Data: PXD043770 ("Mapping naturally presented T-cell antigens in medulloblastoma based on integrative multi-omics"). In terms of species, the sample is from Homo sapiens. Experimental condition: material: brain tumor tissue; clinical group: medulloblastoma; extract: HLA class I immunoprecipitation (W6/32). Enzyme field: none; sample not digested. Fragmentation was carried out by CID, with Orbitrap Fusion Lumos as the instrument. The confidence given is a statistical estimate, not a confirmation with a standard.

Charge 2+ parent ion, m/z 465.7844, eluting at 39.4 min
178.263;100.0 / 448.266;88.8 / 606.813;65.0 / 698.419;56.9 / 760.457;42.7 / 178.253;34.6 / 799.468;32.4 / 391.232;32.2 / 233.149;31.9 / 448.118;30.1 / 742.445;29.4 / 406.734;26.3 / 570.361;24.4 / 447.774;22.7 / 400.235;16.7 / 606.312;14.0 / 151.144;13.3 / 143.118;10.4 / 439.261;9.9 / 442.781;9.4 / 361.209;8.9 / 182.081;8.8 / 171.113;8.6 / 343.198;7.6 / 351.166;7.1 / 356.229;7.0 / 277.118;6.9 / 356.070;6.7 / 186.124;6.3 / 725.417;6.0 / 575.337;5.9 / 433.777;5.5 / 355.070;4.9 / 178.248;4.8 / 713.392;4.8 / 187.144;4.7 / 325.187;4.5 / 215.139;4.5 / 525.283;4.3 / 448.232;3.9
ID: GLGKTLQTI (prob. 50%) / GLGKTIQTI (prob. 50%)
The I/L forms fit the peaks equally well.
Marked peaks for the first candidate: 233.15: y2; 361.21: y3; 575.34: y5; 760.46: y7; 171.11: b2; 356.23: b4; 570.36: b6; 698.42: b7; 799.47: b8; 400.24: b8++; 215.14: y2-H2O; 343.20: y3-H2O; 742.45: y7-H2O; 439.26: b5-H2O; 391.23: b8-H2O++; 143.12: a2; 186.12: GK internal